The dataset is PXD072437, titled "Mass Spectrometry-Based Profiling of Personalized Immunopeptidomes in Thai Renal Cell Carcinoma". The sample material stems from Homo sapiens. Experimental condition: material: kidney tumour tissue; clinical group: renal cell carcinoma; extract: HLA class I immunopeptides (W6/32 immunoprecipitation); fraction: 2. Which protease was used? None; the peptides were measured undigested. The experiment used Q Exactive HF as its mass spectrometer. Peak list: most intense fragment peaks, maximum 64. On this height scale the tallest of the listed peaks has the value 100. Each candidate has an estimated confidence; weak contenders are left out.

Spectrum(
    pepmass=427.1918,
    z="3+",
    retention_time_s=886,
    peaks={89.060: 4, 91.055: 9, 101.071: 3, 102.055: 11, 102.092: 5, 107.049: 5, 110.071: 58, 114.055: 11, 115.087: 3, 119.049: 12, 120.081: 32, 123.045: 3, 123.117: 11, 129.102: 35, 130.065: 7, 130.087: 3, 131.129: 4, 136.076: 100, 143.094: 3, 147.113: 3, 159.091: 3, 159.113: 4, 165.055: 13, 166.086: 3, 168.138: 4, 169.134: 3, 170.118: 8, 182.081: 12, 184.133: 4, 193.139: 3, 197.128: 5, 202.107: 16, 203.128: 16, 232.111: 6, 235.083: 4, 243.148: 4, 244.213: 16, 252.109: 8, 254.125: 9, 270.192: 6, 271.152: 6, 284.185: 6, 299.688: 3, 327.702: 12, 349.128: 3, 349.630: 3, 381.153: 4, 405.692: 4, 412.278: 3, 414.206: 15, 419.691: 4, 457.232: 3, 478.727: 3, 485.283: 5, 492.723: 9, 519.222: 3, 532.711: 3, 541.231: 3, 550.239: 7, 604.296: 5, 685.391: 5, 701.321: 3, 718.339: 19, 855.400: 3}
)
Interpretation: NRWFNHENY (prob. 99%)
Modifications: none
Calculated monoisotopic mass: 1278.5530 Da
Intensity explained: 49%
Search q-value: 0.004
Source protein: Flavin-containing monooxygenase 2 (FMO2, Q99518)
Neutral mass: 1278.554 Da
Residues whose order the peaks leave open: N1-R2
Fragment assignments:
imm(Y) 136.076
imm(H) 110.071
imm(F) 120.081
b(5) 718.339
y(1) 182.081
imm(E) 102.055
b(2)-17 254.125
b(7)^2+ 492.723
internal-NH 252.109
b(2) 271.152
b(4) 604.296
internal-NHE 381.153
b(6)-17^2+ 419.691
b(3) 457.232
b(8)-17^2+ 541.231
imm(W) 159.091
b(6) 855.400
b(5)-17 701.321